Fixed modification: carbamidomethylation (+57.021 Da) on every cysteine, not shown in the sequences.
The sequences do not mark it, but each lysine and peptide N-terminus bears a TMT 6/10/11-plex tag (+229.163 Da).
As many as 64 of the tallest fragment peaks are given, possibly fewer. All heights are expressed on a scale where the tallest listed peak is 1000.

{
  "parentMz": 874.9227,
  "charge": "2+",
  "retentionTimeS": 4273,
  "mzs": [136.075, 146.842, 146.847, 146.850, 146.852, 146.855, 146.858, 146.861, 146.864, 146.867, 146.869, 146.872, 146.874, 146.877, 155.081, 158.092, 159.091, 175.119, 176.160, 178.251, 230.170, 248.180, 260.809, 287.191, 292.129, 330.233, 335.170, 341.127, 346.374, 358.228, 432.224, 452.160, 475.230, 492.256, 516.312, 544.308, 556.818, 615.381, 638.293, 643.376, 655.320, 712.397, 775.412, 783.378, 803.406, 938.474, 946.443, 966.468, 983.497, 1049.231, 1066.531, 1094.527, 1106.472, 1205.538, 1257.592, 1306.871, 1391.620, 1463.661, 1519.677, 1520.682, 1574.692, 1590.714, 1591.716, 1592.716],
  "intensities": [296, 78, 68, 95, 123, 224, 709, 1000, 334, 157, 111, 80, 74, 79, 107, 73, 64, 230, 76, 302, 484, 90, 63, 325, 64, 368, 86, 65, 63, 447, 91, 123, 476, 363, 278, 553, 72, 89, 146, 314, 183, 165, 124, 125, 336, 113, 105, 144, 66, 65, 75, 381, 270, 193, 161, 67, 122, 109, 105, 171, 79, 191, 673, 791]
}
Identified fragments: 544.308 b3 | 230.170 whole tag | 475.230 y4-NH3 | 358.228 b2 | 1094.527 b7 | 330.233 a2 | 492.256 y4 | 803.406 b5 | 287.191 b1 | 643.376 b4 | 136.075 imm. Y | 516.312 a3 | 1106.472 y8 | 175.119 y1 | 1205.538 y9 | 655.320 y5 | 1257.592 b8 | 638.293 y5-NH3 | 966.468 b6 | 783.378 y6 | 775.412 a5 | 452.160 CYQ internal | 1391.620 y10 | 938.474 a6 | 155.081 PG internal | 946.443 y7 | 615.381 a4 | 1066.531 a7 | 158.092 y1-NH3 | 292.129 YQ internal | 159.091 imm. W
Likeliest peptide: GAWVCYQYPGYR 99%
Mods: only the fixed ones
Formula: C79[13C]4H114N19[15N]O20S
Error: -2.0 ppm
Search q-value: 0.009

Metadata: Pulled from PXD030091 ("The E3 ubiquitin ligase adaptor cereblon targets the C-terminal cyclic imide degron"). Organisms in this study: Homo sapiens and Bos taurus. Sample details: material: eye lens; extract: tryptic peptides, high-pH reversed-phase fraction; fraction: 4. For digestion, trypsin was used. Instrument: Orbitrap Fusion Lumos, HCD.